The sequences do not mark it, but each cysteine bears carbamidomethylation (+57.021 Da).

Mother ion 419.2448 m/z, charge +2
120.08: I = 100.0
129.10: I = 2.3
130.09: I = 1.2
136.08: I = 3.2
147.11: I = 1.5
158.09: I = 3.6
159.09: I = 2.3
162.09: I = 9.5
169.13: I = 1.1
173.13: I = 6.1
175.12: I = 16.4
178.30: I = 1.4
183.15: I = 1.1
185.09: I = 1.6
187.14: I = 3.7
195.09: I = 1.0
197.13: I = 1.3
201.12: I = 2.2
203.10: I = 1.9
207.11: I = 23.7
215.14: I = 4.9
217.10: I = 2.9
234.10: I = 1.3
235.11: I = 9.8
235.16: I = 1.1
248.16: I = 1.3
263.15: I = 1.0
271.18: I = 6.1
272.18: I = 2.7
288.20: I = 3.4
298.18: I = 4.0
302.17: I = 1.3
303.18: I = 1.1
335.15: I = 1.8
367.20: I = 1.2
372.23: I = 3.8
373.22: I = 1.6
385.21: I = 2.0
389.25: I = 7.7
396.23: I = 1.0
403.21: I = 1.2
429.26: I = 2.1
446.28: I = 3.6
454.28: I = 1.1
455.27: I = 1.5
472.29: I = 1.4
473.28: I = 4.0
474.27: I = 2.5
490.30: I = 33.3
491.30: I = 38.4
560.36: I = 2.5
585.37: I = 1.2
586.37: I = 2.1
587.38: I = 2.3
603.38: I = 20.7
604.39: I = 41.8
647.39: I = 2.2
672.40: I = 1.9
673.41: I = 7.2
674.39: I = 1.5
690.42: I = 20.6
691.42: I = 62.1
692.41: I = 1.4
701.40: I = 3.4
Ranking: {"FSITTLR": "weak", "FSLTTLR": "weak"}
I/L variants: identical fragment masses.
Annotated peaks (first sequence): 120.08: imm F, 158.09: y(1)-NH3, 173.13: int. SI-CO, 175.12: y(1), 185.09: int. TT-H2O, 187.14: int. IT-CO, 197.13: int. IT-H2O, 201.12: int. SI, 203.10: int. TT, 207.11: a(2), 215.14: int. IT, 217.10: b(2)-H2O, 235.11: b(2), 271.18: y(2)-NH3, 288.20: y(2), 302.17: int. SIT, 372.23: y(3)-NH3, 389.25: y(3), 472.29: y(4)-H2O, 473.28: y(4)-NH3, 490.30: y(4), 585.37: y(5)-H2O, 603.38: y(5), 690.42: y(6)

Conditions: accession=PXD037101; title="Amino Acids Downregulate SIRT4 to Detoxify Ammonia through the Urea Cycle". Organism of origin: Mus musculus. FASP digestion with trypsin, immunoaffinity enrichment of carbamyl-lysine peptides with a pan-anti-carbamyl lysine antibody, desalting; nanoLC C18 reversed-phase on an Orbitrap Fusion Lumos, data-dependent acquisition with HCD fragmentation. Sample conditions: material: liver; extract: carbamyl-lysine peptide immunoenrichment. Protease for the digest: trypsin. MS/MS on Orbitrap Fusion Lumos, fragmentation by HCD.